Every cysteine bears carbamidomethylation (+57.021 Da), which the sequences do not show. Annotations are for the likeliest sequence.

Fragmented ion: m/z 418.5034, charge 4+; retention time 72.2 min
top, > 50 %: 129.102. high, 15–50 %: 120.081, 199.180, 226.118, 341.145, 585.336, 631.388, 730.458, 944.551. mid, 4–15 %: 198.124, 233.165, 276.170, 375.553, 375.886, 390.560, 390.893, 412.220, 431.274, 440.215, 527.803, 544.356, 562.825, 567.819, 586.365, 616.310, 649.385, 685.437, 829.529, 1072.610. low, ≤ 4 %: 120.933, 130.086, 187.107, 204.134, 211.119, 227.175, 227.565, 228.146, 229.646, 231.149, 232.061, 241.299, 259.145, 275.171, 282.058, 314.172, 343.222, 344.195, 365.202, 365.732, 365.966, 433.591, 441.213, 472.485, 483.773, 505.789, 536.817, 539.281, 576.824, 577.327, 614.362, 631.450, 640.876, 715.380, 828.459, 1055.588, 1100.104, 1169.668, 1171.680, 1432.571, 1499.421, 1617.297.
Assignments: no ion series assigned
Leading candidate: none found

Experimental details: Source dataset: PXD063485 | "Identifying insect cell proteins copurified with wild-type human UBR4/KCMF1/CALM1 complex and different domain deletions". The sample was taken from Trichoplusia ni. Sample details: strain: High Five cells; material: purified recombinant human UBR4/KCMF1/CALM1 complex with copurified insect proteins; extract: HisTrap affinity and size-exclusion purification. Digestion of the proteins employed trypsin. Instrument = Orbitrap Exploris 480; fragmentation = HCD.